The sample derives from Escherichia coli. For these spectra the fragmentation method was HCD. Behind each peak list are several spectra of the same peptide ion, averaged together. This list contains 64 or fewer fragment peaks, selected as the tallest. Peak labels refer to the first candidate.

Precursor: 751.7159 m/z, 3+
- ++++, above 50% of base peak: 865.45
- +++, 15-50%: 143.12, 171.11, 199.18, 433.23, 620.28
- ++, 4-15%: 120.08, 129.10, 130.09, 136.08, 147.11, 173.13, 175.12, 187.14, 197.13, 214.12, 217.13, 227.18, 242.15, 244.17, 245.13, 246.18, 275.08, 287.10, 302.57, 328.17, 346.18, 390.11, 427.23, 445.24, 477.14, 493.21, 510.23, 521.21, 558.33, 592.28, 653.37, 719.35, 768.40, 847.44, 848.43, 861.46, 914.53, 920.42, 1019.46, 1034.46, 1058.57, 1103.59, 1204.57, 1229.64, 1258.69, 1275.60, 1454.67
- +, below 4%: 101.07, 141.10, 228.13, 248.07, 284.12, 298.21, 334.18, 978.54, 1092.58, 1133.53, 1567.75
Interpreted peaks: 147.11 -> y1; 246.18 -> y2; 173.13 -> y3^2; 653.37 -> y6; 768.40 -> y7; 865.45 -> y8; 433.23 -> y8^2; 978.54 -> y9; 1092.58 -> y10; 1454.67 -> y13; 1567.75 -> y14; 171.11 -> b2; 242.15 -> b3; 1275.60 -> b12; 129.10 -> y1-H2O; 130.09 -> y1-NH3; 847.44 -> y8-H2O; 848.43 -> y8-NH3; 143.12 -> a2; 217.13 -> int PF-CO; 228.13 -> int NI; 245.13 -> int PF; 248.07 -> int SC[+57.0215]; 287.10 -> int DNG; 328.17 -> int PFT-H2O; 346.18 -> int PFT; 390.11 -> int C[+57.0215]DN; 445.24 -> int PFTV; 477.14 -> int SC[+57.0215]DN; 521.21 -> int PDNGH; 558.33 -> int PFTVL; 620.28 -> int PDNGHV; 120.08 -> imm F
Match: GLAPFTVLSC[+57.0215]DNIPDNGHVVK (very high, 99%)
Modified residues: carbamidomethylation on C10
Molecular formula: C99H157N27O31S
Calculated mass: 2252.1260 Da
Intensity explained: 69%